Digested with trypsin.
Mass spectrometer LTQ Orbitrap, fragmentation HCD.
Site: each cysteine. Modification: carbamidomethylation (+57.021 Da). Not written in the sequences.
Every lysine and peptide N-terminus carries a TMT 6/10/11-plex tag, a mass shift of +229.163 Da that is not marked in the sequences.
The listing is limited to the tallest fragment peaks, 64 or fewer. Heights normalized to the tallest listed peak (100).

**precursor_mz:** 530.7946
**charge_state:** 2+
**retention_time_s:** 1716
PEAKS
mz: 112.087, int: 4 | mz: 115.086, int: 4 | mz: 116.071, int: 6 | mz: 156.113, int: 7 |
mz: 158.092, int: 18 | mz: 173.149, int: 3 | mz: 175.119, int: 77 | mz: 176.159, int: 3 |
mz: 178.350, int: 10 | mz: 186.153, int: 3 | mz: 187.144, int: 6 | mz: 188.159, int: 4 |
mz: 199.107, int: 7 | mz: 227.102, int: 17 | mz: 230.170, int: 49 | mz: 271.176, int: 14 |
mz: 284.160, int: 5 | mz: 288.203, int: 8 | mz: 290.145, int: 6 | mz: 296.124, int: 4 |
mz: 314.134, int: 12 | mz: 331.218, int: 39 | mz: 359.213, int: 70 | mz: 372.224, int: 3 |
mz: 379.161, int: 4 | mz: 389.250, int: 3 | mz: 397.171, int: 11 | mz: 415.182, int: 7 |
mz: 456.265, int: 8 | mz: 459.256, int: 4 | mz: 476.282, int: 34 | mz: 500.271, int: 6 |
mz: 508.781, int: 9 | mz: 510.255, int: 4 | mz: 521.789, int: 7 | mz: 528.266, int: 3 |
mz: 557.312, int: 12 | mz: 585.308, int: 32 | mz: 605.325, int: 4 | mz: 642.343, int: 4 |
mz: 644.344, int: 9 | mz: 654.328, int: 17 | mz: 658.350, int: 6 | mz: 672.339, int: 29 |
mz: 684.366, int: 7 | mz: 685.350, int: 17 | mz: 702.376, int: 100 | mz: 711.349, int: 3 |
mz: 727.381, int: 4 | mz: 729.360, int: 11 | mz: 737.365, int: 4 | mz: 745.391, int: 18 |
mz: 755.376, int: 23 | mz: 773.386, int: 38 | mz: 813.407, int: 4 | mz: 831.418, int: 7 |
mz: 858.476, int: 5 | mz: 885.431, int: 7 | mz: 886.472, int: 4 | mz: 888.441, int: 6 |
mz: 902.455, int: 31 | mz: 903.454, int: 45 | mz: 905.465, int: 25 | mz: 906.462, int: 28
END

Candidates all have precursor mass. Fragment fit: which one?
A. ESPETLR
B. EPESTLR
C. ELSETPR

The peptide is EPESTLR (B). In terms of matched b and y ions, the counts are 8 for A, 12 for B and 4 for C.

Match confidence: firm
Ion assignments: [(175.12, "y1"), (288.20, "y2"), (389.25, "y3"), (476.28, "y4"), (605.33, "y5"), (702.38, "y6"), (359.21, "b1"), (456.27, "b2"), (585.31, "b3"), (672.34, "b4"), (773.39, "b5"), (886.47, "b6"), (158.09, "y1-NH3"), (271.18, "y2-NH3"), (372.22, "y3-NH3"), (459.26, "y4-NH3"), (684.37, "y6-H2O"), (685.35, "y6-NH3"), (654.33, "b4-H2O"), (755.38, "b5-H2O"), (331.22, "a1"), (557.31, "a3"), (644.34, "a4"), (745.39, "a5"), (858.48, "a6"), (521.79, "p-H2O++"), (199.11, "internal PE-CO"), (227.10, "internal PE"), (296.12, "internal PES-H2O"), (314.13, "internal PES"), (415.18, "internal PEST"), (528.27, "internal PESTL"), (112.09, "Imm-R-NH3"), (230.17, "intact tag")]